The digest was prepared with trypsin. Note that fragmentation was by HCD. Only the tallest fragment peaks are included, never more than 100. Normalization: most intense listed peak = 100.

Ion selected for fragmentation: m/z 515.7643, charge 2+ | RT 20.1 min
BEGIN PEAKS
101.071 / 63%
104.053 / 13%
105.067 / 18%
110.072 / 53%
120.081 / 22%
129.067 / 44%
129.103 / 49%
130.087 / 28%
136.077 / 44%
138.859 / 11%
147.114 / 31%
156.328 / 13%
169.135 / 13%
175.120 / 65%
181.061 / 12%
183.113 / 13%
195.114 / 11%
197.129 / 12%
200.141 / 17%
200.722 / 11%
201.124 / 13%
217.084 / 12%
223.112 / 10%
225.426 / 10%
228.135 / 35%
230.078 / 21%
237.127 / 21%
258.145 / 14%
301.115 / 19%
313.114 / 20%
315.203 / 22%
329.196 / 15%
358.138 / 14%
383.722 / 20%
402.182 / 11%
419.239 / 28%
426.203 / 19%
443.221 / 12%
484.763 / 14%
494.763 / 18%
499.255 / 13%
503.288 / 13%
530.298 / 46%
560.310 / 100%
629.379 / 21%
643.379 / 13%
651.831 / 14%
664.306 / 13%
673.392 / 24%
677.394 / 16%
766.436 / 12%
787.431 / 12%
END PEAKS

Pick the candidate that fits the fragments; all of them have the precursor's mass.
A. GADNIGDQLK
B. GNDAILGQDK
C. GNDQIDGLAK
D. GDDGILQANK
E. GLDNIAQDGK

A fits best.

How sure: 99%
Labelled peaks: 147.11: y1 +K, 503.29: y4 +DQL, 560.31: y5 +G, 673.39: y6 +I, 787.43: y7 +N, 129.07: b2 +GA, 358.14: b4 +DN, 129.10: y1-H2O, 130.09: y1-NH3, 443.22: y8-NH3++, 101.07: a2, 301.12: internal-ADN